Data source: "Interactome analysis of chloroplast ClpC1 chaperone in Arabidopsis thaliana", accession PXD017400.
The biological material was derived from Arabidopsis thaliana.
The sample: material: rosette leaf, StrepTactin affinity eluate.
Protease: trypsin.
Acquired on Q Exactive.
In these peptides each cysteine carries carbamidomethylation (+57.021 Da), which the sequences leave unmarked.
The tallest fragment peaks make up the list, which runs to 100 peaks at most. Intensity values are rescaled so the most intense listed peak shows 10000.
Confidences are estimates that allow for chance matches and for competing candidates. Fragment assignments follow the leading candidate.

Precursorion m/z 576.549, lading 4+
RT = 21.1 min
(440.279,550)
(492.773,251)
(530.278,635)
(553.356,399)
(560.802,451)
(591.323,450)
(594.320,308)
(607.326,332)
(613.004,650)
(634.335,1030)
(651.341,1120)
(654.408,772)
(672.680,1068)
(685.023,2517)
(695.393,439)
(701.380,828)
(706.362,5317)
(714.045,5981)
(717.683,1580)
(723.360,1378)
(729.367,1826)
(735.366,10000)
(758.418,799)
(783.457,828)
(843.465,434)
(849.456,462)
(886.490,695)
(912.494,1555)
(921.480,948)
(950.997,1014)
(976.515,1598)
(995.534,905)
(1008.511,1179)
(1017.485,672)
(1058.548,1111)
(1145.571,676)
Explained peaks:
y3	440.279
y4	553.356
y14^3	591.323
y9^2	594.320
y15^3	634.335
y5	654.408
y16^3	672.680
y17^3	706.362
y18^3	735.366
y6	783.457
y14^2	886.490
y7	912.494
y15^2	950.997
y16-CH4SO^2	976.515
y8-CH4SO	995.534
y16^2	1008.511
Match: VSTDESDRLLKM[Oxidation]EETLHKR, 99%
Order not shown by the fragments: S6-L10, K11-M12, H17-R19